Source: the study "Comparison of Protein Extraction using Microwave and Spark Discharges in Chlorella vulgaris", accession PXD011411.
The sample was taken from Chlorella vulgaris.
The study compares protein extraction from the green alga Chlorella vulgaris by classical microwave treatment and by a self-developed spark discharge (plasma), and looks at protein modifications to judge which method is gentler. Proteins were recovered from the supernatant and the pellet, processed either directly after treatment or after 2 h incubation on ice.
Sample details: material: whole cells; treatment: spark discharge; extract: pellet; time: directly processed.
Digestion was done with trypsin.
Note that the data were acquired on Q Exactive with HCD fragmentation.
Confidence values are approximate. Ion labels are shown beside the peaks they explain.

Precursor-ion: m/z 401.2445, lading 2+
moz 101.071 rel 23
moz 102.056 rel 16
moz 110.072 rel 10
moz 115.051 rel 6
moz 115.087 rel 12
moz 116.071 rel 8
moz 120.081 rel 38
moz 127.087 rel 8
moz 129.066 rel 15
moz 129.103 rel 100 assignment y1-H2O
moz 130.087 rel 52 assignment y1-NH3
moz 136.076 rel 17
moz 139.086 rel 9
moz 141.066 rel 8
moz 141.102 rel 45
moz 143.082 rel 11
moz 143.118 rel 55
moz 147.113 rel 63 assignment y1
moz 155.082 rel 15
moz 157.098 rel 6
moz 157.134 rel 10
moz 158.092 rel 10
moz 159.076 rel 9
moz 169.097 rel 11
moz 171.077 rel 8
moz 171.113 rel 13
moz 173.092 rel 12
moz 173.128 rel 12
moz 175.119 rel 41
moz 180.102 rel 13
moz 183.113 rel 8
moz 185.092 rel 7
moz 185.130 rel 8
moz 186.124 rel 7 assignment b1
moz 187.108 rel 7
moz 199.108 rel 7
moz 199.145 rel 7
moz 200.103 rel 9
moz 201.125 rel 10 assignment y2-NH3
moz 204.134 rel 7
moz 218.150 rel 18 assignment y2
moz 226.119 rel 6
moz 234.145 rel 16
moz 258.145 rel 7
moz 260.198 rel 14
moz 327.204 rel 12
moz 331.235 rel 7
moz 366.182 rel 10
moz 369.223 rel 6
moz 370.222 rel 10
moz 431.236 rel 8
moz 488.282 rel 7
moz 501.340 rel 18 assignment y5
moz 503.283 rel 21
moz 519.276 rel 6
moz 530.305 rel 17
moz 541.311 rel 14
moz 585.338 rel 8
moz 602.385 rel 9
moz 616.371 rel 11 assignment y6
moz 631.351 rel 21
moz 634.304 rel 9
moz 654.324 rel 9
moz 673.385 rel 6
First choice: (cam)-KDVLAAK [medium, 80%] or K(cam)DVLAAK [very low, 5%]
Positional isomers that this scan does not fully resolve.
Protein: Uncharacterized protein (D9Q98_010584, A0A9D4TQP5)